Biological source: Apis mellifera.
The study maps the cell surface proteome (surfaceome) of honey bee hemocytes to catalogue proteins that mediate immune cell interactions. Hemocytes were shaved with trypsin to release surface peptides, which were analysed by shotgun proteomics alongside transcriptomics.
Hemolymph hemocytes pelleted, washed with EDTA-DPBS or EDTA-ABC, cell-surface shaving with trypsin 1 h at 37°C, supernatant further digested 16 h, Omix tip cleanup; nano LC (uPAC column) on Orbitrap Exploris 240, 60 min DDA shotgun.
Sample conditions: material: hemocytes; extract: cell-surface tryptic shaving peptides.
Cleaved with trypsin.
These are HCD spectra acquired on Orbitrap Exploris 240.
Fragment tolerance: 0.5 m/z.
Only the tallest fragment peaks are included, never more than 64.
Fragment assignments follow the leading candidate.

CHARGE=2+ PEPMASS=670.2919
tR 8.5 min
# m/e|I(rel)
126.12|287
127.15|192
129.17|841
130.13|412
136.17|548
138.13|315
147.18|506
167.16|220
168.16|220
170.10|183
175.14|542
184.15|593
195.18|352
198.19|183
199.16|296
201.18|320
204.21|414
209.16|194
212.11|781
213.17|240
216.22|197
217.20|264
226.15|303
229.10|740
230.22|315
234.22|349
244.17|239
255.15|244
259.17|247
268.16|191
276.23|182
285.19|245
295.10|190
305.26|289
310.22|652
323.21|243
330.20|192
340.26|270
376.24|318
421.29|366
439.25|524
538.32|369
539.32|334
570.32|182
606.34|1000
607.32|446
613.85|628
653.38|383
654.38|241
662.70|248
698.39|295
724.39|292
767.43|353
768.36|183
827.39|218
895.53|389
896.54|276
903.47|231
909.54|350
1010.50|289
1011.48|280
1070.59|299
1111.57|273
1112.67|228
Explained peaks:
- 129.17: y1-18
- 136.17: imm Y
- 147.18: y1
- 201.18: a2
- 212.11: b2-17
- 229.10: b2
- 310.22: y2
- 330.20: b3
- 439.25: y3
- 538.32: y4
- 653.38: y5
- 767.43: y6
- 768.36: y6 iso1
- 895.53: y8
- 896.54: y8 iso1
- 1010.50: y9
- 1111.57: y10
- 1112.67: y10 iso1
Matches:
1) NNTDGANDVEYK	confident, 99%
PTMs: none
Precursor mass error: +0.3 ppm
Intensity explained: 36%
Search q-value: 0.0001
Source protein: Uncharacterized protein DDB_G0283697 isoform X1 (551555, A0A7M7R803)
Residues: 758-769
Protein's organism: Apis mellifera
Residues whose order the peaks leave open: G5-A6